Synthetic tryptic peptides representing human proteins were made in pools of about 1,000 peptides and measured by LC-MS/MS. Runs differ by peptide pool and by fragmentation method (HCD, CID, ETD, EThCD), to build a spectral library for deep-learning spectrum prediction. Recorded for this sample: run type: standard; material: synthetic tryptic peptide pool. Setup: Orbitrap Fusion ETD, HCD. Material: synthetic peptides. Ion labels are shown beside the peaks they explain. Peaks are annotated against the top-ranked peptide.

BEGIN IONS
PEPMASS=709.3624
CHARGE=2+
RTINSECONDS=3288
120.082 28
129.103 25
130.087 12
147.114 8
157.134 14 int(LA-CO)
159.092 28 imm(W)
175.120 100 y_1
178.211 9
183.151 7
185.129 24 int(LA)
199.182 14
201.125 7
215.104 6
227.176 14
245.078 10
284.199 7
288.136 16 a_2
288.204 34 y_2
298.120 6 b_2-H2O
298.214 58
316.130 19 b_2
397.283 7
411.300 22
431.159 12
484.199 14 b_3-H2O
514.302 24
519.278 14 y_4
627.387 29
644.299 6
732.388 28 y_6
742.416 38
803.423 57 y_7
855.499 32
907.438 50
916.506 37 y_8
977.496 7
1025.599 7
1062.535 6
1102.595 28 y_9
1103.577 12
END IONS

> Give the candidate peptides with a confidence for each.
- EWWLANVAC[+57.0215]LR [99%]

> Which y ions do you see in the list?
y1, y2, y4, y6, y7, y8 and y9.

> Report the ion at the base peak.
The ion y_1 gives the peak at m/z 175.120; it corresponds to the last residue (R), charge 1+.

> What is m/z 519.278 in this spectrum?
m/z 519.278 corresponds to y_4, i.e. the last 4 residues (ACLR), charge 1+.